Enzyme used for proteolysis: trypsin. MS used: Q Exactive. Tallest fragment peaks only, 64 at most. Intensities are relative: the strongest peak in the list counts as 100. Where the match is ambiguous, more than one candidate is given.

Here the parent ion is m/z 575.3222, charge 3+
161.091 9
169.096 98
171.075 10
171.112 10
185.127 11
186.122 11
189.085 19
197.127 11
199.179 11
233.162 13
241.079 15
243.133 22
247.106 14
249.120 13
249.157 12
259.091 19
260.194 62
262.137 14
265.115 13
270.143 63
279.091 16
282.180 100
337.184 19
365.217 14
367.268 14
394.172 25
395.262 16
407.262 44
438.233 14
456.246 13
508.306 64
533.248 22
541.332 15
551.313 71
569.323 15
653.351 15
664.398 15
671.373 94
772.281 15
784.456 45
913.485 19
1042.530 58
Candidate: TSVPALIEELYTFLK
Conf.: 0.99
Modified residues: none
Precursor error: +0.2 ppm
Intensity explained: 83%
Backbone bonds with an ion: 10 of 14
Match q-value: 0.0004
Residues whose order the peaks leave open: T1-S2, V3-A5, L14-K15
Peaks accounted for: 161.091 (a2); 169.096 (int. PA); 171.075 (b2-H2O); 185.127 (int. AL); 189.085 (b2); 197.127 (int. VP); 241.079 (int. EE-H2O); 243.133 (int. IE); 247.106 (int. YT-H2O); 249.120 (int. TF); 259.091 (int. EE); 260.194 (y2); 265.115 (int. YT); 270.143 (b3-H2O); 282.180 (int. PAL); 395.262 (int. PALI); 407.262 (y3); 438.233 (b5-H2O); 456.246 (b5); 508.306 (y4); 541.332 (a6); 551.313 (b6-H2O); 569.323 (b6); 653.351 (y5-H2O); 664.398 (b7-H2O); 671.373 (y5); 784.456 (y6); 913.485 (y7); 1042.530 (y8)